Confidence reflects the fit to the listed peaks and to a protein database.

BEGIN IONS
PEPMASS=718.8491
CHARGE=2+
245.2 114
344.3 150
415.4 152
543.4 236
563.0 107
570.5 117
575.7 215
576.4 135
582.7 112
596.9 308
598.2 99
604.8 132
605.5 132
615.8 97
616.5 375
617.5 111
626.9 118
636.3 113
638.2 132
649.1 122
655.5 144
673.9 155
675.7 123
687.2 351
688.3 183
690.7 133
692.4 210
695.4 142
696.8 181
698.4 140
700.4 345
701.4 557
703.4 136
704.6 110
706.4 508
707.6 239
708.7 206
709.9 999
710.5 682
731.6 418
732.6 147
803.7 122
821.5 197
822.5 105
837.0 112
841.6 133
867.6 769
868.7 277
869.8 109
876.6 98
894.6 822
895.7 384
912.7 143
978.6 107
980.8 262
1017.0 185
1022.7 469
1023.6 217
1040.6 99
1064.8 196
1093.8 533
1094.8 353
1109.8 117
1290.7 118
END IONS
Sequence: DEVAQYDPTTGLK
Chance of being right: 0.99
Monoisotopic mass: 1435.6831 Da
Precursor mass error: +0.4 ppm
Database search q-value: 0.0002
Protein match: Senescence domain-containing protein (SELMODRAFT_77517, D8QT22)
Residues: 40-52
Species: Selaginella moellendorffii
Neutral mass: 1435.684 Da
Stretches of unproven order: D1-E2, P8-L12
Fragment ions:
y6 616.5
y7 731.6
y8 894.6
y9 1022.7
y10 1093.8
y11^2+ 596.9
b2 245.2
b3 344.3
b4 415.4
b5 543.4
b6 706.4
b7 821.5
b12 1290.7
y8-H2O 876.6
precursor-H2O^2+ 709.9
y6 isotope 617.5
y7 isotope 732.6
b7 isotope 822.5
y8 isotope 895.7
y9 isotope 1023.6
y10 isotope 1094.8

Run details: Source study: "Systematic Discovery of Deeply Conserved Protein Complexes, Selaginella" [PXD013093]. The sample was sourced from Selaginella moellendorffii. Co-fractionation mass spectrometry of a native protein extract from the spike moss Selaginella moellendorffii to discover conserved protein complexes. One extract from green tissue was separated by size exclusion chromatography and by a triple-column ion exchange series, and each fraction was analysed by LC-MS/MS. Conditions of this sample: run type: fraction series; material: green tissue; extract: native protein extract, size exclusion chromatography; fraction: SEC fraction 05. The digestion used trypsin. Instrument used: Orbitrap Fusion Lumos. Fragment tolerance: 0.5 m/z.